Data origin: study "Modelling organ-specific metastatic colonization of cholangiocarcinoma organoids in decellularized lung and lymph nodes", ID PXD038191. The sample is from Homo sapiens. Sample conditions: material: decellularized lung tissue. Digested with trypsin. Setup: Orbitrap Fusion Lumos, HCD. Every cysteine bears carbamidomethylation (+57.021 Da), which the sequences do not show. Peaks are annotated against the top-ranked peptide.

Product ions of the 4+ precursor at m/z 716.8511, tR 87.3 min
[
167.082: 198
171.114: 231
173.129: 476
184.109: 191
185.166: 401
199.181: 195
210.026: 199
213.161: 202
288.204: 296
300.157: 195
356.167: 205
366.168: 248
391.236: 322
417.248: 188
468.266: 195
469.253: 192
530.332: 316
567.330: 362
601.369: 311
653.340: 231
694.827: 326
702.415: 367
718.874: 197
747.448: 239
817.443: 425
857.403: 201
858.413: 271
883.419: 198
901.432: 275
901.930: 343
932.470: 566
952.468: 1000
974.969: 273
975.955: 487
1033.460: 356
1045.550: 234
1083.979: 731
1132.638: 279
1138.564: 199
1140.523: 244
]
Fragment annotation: 288.204: y(2)+, 417.248: y(3)+, 530.332: y(4)+, 601.369: y(5)+, 702.415: y(6)+, 817.443: y(7)+, 932.470: y(8)+, 1045.550: y(9)+, 975.955: y(17)++, 1033.460: y(18)++, 1083.979: y(19)++, 1140.523: y(20)++, 356.167: b(3)-NH3+, 468.266: b(4)-H2O+, 469.253: b(4)-NH3+, 567.330: b(5)-H2O+, 185.166: internal IV-CO, 213.161: internal IV
Call: QMLIVITDGESHDHDQLN[+0.9840]DTALELR
Probability: 0.99
Also possible: -
PTMs: deamidation on N18
Formula: C120H194N34O45S
Monoisotopic mass: 2863.3658 Da
Error: +3.3 ppm
Intensity explained: 49%
Cleavages seen: 12 of 24
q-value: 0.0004
Organism: Homo sapiens
Measured neutral mass: 2863.375 Da